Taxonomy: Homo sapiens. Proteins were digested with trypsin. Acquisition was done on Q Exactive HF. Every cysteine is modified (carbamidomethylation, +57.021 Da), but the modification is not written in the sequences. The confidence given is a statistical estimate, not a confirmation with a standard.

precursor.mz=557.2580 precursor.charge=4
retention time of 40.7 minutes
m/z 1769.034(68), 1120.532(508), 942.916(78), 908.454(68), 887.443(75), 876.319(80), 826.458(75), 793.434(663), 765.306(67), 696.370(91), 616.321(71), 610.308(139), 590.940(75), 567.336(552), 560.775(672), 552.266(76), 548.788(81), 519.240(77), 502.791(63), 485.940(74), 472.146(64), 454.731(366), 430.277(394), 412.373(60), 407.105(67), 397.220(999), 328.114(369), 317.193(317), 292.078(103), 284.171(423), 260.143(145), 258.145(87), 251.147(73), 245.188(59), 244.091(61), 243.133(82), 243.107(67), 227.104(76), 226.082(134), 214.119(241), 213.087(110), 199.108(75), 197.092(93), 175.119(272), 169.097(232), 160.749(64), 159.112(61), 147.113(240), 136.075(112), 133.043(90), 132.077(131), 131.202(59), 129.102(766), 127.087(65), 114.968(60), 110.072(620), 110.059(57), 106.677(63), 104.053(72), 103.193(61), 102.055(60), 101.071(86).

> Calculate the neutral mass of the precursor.
Taking the proton mass 1.00728 off the m/z and then multiplying by 4 gives 2225.003 Da.

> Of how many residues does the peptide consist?
A total of 19 residues.

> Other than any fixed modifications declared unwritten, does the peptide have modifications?
The answer is no.

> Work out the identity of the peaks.
101.071,imm Q
102.055,imm E
104.053,imm M
110.072,imm H
133.043,imm C(cam)
175.119,y1
197.092,b2-NH3
199.108,internal PE-CO
213.087,internal PD
214.119,b2
227.104,internal PE
243.107,internal NQ
244.091,internal QD
260.143,internal MK
284.171,y5²⁺
292.078,internal MC
317.193,y3
328.114,internal PDD
397.220,y7²⁺
407.105,internal DMC
430.277,y4
454.731,y8²⁺
519.240,internal CMKV
552.266,y10-NH3²⁺
560.775,y10²⁺
567.336,y5
610.308,y11²⁺
696.370,y6
793.434,y7
908.454,y8
942.916,y16²⁺
1120.532,y10

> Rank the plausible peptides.
VNQDMCMKVPDDPEHLAAR (firm)